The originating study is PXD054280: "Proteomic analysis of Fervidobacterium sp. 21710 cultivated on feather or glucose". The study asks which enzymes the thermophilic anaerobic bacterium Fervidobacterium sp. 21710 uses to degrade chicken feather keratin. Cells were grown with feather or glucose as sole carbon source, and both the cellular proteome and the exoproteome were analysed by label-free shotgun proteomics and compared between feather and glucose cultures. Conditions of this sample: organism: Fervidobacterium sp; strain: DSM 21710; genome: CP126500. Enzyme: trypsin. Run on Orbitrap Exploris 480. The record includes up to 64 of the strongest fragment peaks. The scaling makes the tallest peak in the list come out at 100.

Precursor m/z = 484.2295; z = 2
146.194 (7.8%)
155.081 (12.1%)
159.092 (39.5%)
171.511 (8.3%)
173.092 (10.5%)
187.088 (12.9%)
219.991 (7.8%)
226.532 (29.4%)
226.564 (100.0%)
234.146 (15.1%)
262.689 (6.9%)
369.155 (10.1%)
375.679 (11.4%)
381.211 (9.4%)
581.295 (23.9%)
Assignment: EAWAEFSK
Posterior probability: 0.90
Modifications: none | Molecular formula: C45H62N10O14 | Bond coverage: 3 of 7 | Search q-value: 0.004 | Neutral mass: 966.444 Da | Residues the ladder does not order: E1-W3, A4-E5, S7-K8
Marked peaks: 234.146 is y2, 381.211 is y3, 581.295 is y5, 375.679 is y6-NH3^2+, 369.155 is b3-H2O, 173.092 is a2, 159.092 is imm W